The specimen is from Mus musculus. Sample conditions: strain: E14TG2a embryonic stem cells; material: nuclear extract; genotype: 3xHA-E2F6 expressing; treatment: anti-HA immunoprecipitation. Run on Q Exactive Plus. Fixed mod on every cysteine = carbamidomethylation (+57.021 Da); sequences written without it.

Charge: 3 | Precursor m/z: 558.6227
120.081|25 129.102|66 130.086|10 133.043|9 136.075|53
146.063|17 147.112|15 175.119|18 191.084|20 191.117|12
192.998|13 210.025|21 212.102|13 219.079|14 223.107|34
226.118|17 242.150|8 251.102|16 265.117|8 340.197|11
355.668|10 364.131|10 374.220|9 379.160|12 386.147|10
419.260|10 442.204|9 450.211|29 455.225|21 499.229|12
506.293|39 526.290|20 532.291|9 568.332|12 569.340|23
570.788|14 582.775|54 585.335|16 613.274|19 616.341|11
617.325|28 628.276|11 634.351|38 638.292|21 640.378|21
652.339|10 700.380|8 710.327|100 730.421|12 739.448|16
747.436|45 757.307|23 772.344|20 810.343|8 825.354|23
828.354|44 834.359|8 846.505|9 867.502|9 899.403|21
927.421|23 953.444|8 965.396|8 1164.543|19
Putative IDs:
1) CPQIEEAVIQSGSKK (99%)
Mods: only the fixed ones; Elemental formula: C70H120N20O25S; Monoisotopic mass: 1672.8454 Da; Bonds covered: 10 of 14; Organism: Mus musculus; Stretches of unproven order: C1-Q3, G12-K14
Peak assignments: {"y1-18": 129.102, "y1-17": 130.086, "a1": 133.043, "y1": 147.112, "y7^2": 374.220, "b3": 386.147, "y4": 419.260, "b4": 499.229, "y5": 506.293, "y6-18": 616.341, "y6-17": 617.325, "b5": 628.276, "y6": 634.351, "y13-17^2": 700.380, "y7": 747.436, "b6": 757.307, "b7-18": 810.343, "b7": 828.354, "y8": 846.505, "b8": 927.421}